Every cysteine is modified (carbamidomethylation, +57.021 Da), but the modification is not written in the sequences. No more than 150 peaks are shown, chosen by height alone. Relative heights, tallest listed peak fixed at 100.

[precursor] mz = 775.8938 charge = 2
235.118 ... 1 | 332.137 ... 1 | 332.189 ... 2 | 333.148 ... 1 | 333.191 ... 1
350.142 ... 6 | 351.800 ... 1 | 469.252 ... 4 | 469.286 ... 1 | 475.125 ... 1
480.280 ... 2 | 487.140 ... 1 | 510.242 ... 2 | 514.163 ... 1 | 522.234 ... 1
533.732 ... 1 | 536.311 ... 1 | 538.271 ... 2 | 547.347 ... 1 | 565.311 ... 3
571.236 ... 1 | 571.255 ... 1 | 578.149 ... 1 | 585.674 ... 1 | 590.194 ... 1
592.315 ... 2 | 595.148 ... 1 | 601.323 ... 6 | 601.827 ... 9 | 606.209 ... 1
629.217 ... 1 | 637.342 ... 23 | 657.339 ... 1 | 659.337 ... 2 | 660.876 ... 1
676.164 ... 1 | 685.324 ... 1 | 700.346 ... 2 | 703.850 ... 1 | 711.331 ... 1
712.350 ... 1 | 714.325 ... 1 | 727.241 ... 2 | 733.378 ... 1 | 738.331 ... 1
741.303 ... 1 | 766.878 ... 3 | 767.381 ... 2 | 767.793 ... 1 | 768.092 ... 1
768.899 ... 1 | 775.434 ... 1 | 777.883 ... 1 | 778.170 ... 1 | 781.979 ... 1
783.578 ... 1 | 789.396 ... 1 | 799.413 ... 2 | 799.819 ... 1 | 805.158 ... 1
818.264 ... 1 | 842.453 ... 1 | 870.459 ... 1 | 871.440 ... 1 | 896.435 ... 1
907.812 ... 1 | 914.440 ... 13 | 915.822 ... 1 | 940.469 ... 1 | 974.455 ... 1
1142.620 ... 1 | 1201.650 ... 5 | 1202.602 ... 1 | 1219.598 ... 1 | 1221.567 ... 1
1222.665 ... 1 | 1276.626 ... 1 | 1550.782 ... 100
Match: PHDPRPVDPAHGQK, probability 0.99
Mods: none
Chemical formula: C67H103N23O20
Monoisotopic mass: 1549.7750 Da
From protein: FtsZ-localized protein C (fzlC, A0A0H3C3S1)
Observed mass: 1549.773 Da
Order not shown by the fragments: P1-H2, P4-P6, P9-A10, Q13-K14
Annotated peaks: 637.342 y6, 914.440 b8, 350.142 b3, 601.323 y11++, 1201.650 y11, 469.252 y4, 766.878 precursor-H2O++, 799.413 b7, 592.315 y11-H2O++, 767.381 precursor-H2O++ M+1, 700.346 b6, 332.189 y3, 235.118 b2, 896.435 b8-H2O, 332.137 b3-H2O, 333.191 y3 M+1, 1219.598 b11, 1276.626 b12

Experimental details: The sample was prepared from Caulobacter vibrioides NA1000. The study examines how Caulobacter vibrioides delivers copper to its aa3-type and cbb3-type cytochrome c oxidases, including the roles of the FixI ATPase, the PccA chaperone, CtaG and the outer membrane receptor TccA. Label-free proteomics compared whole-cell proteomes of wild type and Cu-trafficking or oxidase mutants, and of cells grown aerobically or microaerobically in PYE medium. The sample: strain: NA1000; material: whole cells. Proteins were cut into peptides with trypsin. Mass spectrometer used: timsTOF Pro.